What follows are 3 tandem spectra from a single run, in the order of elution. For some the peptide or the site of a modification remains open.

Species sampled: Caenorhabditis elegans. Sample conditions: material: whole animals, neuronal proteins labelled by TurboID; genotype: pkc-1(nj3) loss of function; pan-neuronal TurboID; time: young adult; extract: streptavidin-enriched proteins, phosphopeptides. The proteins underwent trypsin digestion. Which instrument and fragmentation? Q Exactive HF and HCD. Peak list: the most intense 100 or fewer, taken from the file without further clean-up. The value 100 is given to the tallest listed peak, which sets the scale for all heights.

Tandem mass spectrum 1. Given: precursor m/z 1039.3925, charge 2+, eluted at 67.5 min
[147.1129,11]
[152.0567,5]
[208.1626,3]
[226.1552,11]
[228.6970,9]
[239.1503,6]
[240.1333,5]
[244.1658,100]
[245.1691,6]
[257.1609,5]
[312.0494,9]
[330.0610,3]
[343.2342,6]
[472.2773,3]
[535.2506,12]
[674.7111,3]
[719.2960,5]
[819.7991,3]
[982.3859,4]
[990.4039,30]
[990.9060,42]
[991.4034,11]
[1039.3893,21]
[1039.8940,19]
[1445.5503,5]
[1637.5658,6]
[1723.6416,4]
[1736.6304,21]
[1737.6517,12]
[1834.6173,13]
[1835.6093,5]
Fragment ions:
| m/z | ion |
|---|---|
| 147.1129 | y(1) +K |
| 244.1658 | y(2) +P |
| 343.2342 | y(3) +V |
| 472.2773 | y(4) +E |
| 257.1609 | b(2) +KQ |
| 535.2506 | b(4) +YD |
| 674.7111 | b(11)²⁺ |
| 1834.6173 | b(15) |
| 226.1552 | y(2)-H2O |
| 1445.5503 | y(13)-H3PO4 |
| 1723.6416 | y(15)-H3PO4 |
| 239.1503 | b(2)-H2O |
| 240.1333 | b(2)-NH3 |
| 719.2960 | b(6)-H3PO4 |
| 1637.5658 | b(14)-H3PO4 |
| 1736.6304 | b(15)-H3PO4 |
| 990.4039 | prec-H3PO4²⁺ |
| 1039.3893 | prec²⁺ |
| 245.1691 | y(2) isotope |
| 990.9060 | prec-H3PO4²⁺ isotope |
| 991.4034 | prec-H3PO4²⁺ 2nd isotope |
| 1039.8940 | prec²⁺ isotope |
| 1835.6093 | b(15) isotope |
Leading candidate: KQYDS[Phospho]DGDDDEEEEVPK
Est. probability: 0.99

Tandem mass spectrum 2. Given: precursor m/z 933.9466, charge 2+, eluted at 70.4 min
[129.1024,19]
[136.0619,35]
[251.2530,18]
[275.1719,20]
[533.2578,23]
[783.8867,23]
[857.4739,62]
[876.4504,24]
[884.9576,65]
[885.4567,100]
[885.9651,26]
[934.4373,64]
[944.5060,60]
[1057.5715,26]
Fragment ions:
| m/z | ion |
|---|---|
| 275.1719 | y(2) +QK |
| 533.2578 | y(4) +EE |
| 857.4739 | y(7) +PVK |
| 944.5060 | y(8) +S |
| 129.1024 | y(1)-H2O |
| 884.9576 | prec-H3PO4²⁺ |
| 885.4567 | prec-H3PO4²⁺ isotope |
| 885.9651 | prec-H3PO4²⁺ 2nd isotope |
Leading candidate: VSQS[Phospho]AEQLSPVKEEQK
Est. probability: 0.45
Alternative assignments: VS[Phospho]QSAEQLSPVKEEQK - 0.40
These differ only in where the modification sits.

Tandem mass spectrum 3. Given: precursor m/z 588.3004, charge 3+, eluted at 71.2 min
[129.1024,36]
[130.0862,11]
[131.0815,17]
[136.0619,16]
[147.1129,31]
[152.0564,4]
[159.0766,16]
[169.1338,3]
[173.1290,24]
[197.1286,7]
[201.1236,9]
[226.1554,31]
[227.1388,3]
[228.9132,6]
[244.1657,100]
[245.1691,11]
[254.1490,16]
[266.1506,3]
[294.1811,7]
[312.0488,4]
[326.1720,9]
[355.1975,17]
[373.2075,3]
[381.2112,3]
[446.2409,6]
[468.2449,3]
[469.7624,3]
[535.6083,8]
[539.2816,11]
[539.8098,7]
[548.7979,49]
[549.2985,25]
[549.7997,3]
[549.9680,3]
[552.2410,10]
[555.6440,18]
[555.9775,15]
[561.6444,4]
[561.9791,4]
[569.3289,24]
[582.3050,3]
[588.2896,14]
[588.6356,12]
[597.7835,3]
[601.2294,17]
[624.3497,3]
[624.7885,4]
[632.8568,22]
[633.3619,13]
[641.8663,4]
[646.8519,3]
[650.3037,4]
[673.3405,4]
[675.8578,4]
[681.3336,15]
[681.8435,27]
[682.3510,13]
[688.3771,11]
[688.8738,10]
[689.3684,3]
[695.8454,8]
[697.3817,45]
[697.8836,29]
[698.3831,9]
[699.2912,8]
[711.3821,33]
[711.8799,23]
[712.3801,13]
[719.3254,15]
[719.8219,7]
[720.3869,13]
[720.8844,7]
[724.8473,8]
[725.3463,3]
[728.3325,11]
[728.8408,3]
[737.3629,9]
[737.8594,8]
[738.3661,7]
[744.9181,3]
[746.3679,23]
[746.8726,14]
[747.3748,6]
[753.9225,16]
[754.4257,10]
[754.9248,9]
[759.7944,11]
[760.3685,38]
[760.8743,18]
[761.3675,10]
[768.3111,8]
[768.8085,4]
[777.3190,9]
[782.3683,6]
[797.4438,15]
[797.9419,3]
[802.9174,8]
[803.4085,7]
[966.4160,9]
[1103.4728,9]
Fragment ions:
| m/z | ion |
|---|---|
| 147.1129 | y(1) +K |
| 244.1657 | y(2) +P |
| 373.2075 | y(3) +E |
| 569.3289 | y(5) +PV |
| 681.8435 | y(11)²⁺ |
| 746.3679 | y(12)²⁺ +E |
| 802.9174 | y(13)²⁺ +I |
| 535.6083 | y(13)³⁺ |
| 159.0766 | b(2) +AS |
| 597.7835 | b(10)²⁺ |
| 695.8454 | b(12)²⁺ +PV |
| 760.3685 | b(13)²⁺ +E |
| 129.1024 | y(1)-H2O |
| 130.0862 | y(1)-NH3 |
| 226.1554 | y(2)-H2O |
| 227.1388 | y(2)-NH3 |
| 355.1975 | y(3)-H2O |
| 632.8568 | y(11)-H3PO4²⁺ |
| 673.3405 | y(11)-NH3²⁺ |
| 697.3817 | y(12)-H3PO4²⁺ |
| 737.3629 | y(12)-H2O²⁺ |
| 753.9225 | y(13)-H3PO4²⁺ |
| 797.4438 | y(14)-H3PO4²⁺ |
| 254.1490 | b(3)-H2O |
| 548.7979 | b(10)-H3PO4²⁺ |
| 646.8519 | b(12)-H3PO4²⁺ |
| 711.3821 | b(13)-H3PO4²⁺ |
| 131.0815 | a(2) |
| 555.6440 | prec-H3PO4³⁺ |
| 169.1338 | PV-CO internal |
| 173.1290 | SI-CO internal |
| 197.1286 | PV internal |
| 201.1236 | SI internal |
| 326.1720 | PVE internal |
| 245.1691 | y(2) isotope |
| 549.2985 | b(10)-H3PO4²⁺ isotope |
| 549.7997 | b(10)-H3PO4²⁺ 2nd isotope |
| 555.9775 | prec-H3PO4³⁺ isotope |
| 633.3619 | y(11)-H3PO4²⁺ isotope |
| 682.3510 | y(11)²⁺ isotope |
| 697.8836 | y(12)-H3PO4²⁺ isotope |
| 698.3831 | y(12)-H3PO4²⁺ 2nd isotope |
| 711.8799 | b(13)-H3PO4²⁺ isotope |
| 712.3801 | b(13)-H3PO4²⁺ 2nd isotope |
| 737.8594 | y(12)-H2O²⁺ isotope |
| 738.3661 | y(12)-H2O²⁺ 2nd isotope |
| 746.8726 | y(12)²⁺ isotope |
| 747.3748 | y(12)²⁺ 2nd isotope |
| 754.4257 | y(13)-H3PO4²⁺ isotope |
| 754.9248 | y(13)-H3PO4²⁺ 2nd isotope |
| 760.8743 | b(13)²⁺ isotope |
| 797.9419 | y(14)-H3PO4²⁺ isotope |
Leading candidate: ASIESLNRRS[Phospho]PVEPK
Est. probability: 0.95